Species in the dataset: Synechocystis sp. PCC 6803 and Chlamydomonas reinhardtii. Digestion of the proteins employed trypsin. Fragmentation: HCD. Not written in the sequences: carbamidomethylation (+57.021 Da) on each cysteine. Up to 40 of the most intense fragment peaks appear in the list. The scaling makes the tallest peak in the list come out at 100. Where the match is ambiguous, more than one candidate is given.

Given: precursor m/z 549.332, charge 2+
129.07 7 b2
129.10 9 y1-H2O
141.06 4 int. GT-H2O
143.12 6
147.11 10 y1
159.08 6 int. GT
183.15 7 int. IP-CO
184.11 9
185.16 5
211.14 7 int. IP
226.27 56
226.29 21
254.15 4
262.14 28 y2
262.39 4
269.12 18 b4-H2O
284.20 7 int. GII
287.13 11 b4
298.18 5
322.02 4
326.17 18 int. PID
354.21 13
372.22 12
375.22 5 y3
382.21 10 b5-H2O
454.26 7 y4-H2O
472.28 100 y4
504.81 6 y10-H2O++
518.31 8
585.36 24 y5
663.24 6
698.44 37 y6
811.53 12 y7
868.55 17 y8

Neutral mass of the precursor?
1096.649 Da, found by subtracting 1.00728 from the m/z and multiplying the difference by 2.

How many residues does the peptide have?
Length: 11 residues.

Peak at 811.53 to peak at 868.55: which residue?
The gap comes to 57.02. The residue that fits is glycine (G), residue mass 57.02.

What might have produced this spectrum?
AGTGIIIPIDK
How sure: 99%
Not ruled out: none found

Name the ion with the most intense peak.
mz=472.28; ion=y4; description=the last 4 residues (PIDK), charge 1+